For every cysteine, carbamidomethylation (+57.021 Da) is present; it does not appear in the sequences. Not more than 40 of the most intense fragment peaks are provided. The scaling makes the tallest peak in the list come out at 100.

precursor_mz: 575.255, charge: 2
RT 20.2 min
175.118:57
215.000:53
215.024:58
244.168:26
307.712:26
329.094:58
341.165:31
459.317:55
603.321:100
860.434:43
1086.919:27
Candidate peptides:
1. ECGAEPMTVR (prob. 90%)
Modified residues: only the fixed ones; Theoretical neutral mass: 1148.4954 Da; Matched intensity: 48%; Bond coverage: 3 of 9; Organism: Mycobacterium tuberculosis; Measured neutral mass: 1148.495 Da; Residues the ladder does not order: E1-C2, G3-E5, P6-V9
Identified fragments:
175.118:57 y1
215.000:53 ?
215.024:58 ?
244.168:26 ?
307.712:26 ?
329.094:58 b3-H2O
341.165:31 ?
459.317:55 ?
603.321:100 y5
860.434:43 y8
1086.919:27 ?

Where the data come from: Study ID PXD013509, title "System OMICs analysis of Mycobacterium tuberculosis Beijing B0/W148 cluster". Sample origin: Mycobacterium tuberculosis. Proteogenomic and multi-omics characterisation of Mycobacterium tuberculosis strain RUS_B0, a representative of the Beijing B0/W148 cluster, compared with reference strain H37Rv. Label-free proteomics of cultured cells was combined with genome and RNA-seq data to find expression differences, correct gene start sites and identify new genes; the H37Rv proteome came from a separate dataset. Experimental condition: material: cells; medium: Middlebrook 7H9 with OADC; extract: whole-cell lysate, in-gel trypsin digest. Digest: trypsin. Note that the instrument was Q Exactive.